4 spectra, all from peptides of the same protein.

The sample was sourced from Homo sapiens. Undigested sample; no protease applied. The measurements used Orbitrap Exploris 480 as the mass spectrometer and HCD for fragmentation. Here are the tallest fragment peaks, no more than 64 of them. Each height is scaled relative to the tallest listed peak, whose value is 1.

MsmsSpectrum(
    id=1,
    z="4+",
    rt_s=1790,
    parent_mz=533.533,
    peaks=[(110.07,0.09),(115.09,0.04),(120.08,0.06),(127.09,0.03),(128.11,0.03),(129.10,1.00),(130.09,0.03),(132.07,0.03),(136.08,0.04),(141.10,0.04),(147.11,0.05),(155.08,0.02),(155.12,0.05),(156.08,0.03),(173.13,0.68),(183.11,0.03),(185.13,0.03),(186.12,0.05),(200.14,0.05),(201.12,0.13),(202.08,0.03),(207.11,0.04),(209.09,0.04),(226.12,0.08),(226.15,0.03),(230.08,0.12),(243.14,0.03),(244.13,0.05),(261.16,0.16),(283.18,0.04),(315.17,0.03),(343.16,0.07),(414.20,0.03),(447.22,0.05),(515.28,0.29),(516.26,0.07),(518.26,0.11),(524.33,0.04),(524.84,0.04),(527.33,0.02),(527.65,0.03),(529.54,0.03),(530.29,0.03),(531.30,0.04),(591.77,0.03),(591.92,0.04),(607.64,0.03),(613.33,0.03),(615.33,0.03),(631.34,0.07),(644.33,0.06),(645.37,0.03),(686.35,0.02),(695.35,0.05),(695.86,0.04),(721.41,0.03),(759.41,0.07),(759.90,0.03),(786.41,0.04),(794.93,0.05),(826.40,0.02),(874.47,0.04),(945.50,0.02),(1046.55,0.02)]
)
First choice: TVNDIAKANGTTADKIAADNK
ID confidence: very high
Fragment matches: 129.10 [y1-H2O+]; 130.09 [y1-NH3+]; 147.11 [y1+]; 173.13 [a2+]; 183.11 [b2-H2O+]; 201.12 [b2+]; 243.14 [y2-H2O+]; 244.13 [y2-NH3+]; 261.16 [y2+]; 315.17 [b3+]; 343.16 [NDI internal]; 414.20 [NDIA internal]; 447.22 [y4+]; 518.26 [y5+]; 613.33 [y6-H2O+]; 631.34 [y6+]; 644.33 [y19+++]; 686.35 [y14-H2O++]; 695.35 [y14++]; 786.41 [y16-NH3++]; 794.93 [y16++]; 874.47 [y8+]; 945.50 [y9+]; 1046.55 [y10+]

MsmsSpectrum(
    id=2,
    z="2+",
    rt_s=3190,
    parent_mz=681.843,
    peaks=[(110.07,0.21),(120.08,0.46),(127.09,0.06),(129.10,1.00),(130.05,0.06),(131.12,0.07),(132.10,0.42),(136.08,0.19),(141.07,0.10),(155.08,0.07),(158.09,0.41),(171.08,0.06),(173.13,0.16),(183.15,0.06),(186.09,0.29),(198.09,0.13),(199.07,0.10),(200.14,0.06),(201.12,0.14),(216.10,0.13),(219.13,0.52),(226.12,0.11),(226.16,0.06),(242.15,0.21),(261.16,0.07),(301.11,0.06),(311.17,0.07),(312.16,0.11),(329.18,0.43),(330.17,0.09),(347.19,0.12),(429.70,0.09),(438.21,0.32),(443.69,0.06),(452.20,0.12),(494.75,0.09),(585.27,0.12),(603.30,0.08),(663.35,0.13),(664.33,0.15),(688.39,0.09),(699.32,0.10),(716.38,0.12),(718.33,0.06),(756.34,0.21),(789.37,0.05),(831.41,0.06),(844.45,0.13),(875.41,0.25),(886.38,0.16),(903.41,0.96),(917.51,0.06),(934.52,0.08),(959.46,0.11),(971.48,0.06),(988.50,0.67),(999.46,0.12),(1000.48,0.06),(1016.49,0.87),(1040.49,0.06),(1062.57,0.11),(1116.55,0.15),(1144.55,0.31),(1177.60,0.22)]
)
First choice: NADQRNGFIQSL
ID confidence: very high
Fragment matches: 120.08 [immonium F]; 132.10 [y1+]; 158.09 [a2+]; 186.09 [b2+]; 198.09 [QS-H2O internal]; 201.12 [y2-H2O+]; 216.10 [QS internal]; 219.13 [y2+]; 242.15 [IQ internal]; 301.11 [b3+]; 329.18 [y3-H2O+]; 330.17 [y3-NH3+]; 347.19 [y3+]; 443.69 [b8-NH3++]; 452.20 [b8++]; 585.27 [b5+]; 699.32 [b6+]; 756.34 [b7+]; 875.41 [a8+]; 886.38 [b8-NH3+]; 903.41 [b8+]; 934.52 [y8+]; 988.50 [a9+]; 999.46 [b9-NH3+]; 1016.49 [b9+]; 1062.57 [y9+]; 1116.55 [a10+]; 1144.55 [b10+]; 1177.60 [y10+]

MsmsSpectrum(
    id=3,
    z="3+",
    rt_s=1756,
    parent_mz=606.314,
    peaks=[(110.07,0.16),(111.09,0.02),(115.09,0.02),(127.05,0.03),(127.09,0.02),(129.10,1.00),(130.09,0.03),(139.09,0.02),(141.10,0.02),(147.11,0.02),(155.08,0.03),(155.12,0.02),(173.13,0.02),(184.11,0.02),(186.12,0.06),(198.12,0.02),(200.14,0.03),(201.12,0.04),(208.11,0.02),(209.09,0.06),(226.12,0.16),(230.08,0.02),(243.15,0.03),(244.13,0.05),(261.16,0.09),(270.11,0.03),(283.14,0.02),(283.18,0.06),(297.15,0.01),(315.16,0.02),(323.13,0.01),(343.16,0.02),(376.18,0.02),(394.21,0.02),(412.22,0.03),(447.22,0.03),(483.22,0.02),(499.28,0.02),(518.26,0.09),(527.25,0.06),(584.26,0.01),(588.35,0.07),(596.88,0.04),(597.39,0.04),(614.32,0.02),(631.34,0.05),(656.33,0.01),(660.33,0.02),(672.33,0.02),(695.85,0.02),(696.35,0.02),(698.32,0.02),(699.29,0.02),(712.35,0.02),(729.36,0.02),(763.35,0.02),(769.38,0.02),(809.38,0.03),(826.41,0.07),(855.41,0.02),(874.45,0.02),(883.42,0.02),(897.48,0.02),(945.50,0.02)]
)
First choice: DIAKANGTTADKIAADNK
ID confidence: high
Fragment matches: 129.10 [y1-H2O+]; 130.09 [y1-NH3+]; 147.11 [y1+]; 201.12 [a2+]; 243.15 [y2-H2O+]; 244.13 [y2-NH3+]; 261.16 [y2+]; 376.18 [y3+]; 447.22 [y4+]; 499.28 [b5+]; 518.26 [y5+]; 631.34 [y6+]; 945.50 [y9+]

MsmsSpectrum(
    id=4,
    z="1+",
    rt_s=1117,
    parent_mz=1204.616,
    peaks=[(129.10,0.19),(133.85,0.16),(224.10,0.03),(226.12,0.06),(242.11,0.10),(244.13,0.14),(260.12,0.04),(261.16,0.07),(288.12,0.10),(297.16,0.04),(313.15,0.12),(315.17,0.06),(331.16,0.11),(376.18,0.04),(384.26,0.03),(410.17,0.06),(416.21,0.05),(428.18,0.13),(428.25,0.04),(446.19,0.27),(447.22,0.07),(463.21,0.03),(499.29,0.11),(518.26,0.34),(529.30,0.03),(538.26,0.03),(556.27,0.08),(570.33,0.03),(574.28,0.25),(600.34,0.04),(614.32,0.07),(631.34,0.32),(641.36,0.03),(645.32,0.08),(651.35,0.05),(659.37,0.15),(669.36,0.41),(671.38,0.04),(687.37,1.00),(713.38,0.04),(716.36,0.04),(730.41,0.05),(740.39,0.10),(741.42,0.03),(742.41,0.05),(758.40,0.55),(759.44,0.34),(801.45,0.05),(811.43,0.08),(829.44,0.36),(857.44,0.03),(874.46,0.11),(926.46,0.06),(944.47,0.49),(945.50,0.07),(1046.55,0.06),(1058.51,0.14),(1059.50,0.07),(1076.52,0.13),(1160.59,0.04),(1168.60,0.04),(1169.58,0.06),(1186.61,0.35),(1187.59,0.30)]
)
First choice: GTTADKIAADNK
ID confidence: very high
Fragment matches: 129.10 [y1-H2O+]; 244.13 [DK internal]; 260.12 [b3+]; 261.16 [y2+]; 288.12 [TAD internal]; 315.17 [ADK internal]; 331.16 [b4+]; 376.18 [y3+]; 384.26 [KIAA internal]; 416.21 [TADK internal]; 428.25 [ADKI internal]; 446.19 [b5+]; 447.22 [y4+]; 518.26 [y5+]; 556.27 [b6-H2O+]; 574.28 [b6+]; 614.32 [y6-NH3+]; 631.34 [y6+]; 659.37 [a7+]; 669.36 [b7-H2O+]; 687.37 [b7+]; 730.41 [a8+]; 740.39 [b8-H2O+]; 741.42 [y7-H2O+]; 742.41 [y7-NH3+]; 758.40 [b8+]; 759.44 [y7+]; 801.45 [a9+]; 811.43 [b9-H2O+]; 829.44 [b9+]; 857.44 [y8-NH3+]; 874.46 [y8+]; 926.46 [b10-H2O+]; 944.47 [b10+]; 945.50 [y9+]; 1046.55 [y10+]; 1058.51 [b11+]; 1186.61 [prec-H2O+]; 1187.59 [prec-NH3+]

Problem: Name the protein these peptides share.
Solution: Immunoglobulin G-binding protein A (spa, P38507, Staphylococcus aureus).

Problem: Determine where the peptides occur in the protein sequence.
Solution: NADQRNGFIQSL (57-68), TVNDIAKANGTTADKIAADNK (422-442), DIAKANGTTADKIAADNK (425-442), GTTADKIAADNK (431-442).

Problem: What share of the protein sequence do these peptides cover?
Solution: 6% (33 of 508 residues).